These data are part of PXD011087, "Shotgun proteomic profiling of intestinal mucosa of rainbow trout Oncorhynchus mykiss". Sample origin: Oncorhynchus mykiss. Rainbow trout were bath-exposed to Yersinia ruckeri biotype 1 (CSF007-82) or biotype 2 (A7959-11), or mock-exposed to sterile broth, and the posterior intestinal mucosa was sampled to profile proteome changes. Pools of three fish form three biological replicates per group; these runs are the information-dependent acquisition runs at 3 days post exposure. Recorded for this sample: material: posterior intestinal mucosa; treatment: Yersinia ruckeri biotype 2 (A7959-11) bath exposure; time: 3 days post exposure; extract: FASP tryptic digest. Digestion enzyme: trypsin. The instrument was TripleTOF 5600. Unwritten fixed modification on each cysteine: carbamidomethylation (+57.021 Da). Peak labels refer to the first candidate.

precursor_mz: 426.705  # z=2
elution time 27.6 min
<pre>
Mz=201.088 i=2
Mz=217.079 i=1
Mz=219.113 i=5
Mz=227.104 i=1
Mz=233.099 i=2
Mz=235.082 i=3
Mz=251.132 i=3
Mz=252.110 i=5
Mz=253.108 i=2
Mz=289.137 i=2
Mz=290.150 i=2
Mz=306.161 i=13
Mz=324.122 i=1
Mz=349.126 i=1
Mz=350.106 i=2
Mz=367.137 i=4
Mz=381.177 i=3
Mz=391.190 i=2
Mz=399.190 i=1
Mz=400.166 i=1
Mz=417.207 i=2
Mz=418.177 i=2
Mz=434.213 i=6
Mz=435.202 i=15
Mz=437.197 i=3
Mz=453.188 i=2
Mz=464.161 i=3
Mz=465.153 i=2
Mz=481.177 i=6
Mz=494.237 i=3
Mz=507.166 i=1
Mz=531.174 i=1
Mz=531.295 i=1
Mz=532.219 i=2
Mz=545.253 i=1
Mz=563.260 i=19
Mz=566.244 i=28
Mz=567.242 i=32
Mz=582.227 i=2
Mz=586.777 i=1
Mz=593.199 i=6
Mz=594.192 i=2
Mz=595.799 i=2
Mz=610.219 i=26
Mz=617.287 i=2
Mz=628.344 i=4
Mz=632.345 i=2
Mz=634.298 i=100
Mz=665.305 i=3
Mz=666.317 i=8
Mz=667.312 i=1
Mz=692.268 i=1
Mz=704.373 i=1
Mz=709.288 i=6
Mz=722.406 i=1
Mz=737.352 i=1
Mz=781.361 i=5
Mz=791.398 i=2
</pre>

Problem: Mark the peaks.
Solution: 634.30: y5 | 563.26: y4 | 306.16: y2 | 434.21: y3 | 219.11: b2 | 781.36: y6 | 289.14: y2-NH3 | 290.15: b3 | 391.19: y6++ | 201.09: internal AE | 545.25: y4-H2O

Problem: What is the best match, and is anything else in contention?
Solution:
  AFAEQMR	firm

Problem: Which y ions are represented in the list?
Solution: y2, y3, y4, y5 and y6.